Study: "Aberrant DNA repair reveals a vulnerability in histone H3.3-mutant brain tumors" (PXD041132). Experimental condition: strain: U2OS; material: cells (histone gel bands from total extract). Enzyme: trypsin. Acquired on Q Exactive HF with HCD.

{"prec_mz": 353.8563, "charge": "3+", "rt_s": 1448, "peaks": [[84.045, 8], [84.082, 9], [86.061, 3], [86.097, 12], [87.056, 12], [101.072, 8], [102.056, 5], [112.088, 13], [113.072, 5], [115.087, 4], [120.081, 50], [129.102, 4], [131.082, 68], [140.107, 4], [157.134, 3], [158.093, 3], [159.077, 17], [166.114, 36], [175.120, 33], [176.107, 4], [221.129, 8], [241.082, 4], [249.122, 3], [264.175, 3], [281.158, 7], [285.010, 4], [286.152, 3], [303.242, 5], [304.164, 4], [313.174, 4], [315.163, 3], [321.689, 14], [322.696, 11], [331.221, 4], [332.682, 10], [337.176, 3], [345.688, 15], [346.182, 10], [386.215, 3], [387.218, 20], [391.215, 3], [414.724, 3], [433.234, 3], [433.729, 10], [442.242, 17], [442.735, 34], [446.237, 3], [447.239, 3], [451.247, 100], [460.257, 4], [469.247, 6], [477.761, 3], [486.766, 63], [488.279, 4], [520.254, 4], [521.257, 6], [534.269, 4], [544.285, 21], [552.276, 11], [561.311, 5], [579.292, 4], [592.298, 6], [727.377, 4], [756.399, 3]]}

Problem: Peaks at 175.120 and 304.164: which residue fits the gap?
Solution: The peaks are 129.044 apart, matching glutamate (E) with residue mass 129.043.

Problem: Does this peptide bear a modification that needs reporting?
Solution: Yes. To be listed: propionylation on K6.

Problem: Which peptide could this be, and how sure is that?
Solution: SAQERK(prop)ER (prob. 0.90)

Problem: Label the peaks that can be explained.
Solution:
* 175.120 = y1
* 304.164 = y2
* 488.279 = y3
* 322.696 = y4^2
* 387.218 = y5^2
* 451.247 = y6^2
* 486.766 = y7^2
* 159.077 = b2
* 756.399 = b6
* 158.093 = y1-NH3
* 286.152 = y2-H2O
* 442.242 = y6-H2O^2
* 442.735 = y6-NH3^2
* 477.761 = y7-H2O^2
* 131.082 = a2
* 84.045 = imm(E-H2O)
* 101.072 = imm(Q)
* 102.056 = imm(E)
* 112.088 = imm(R-NH3)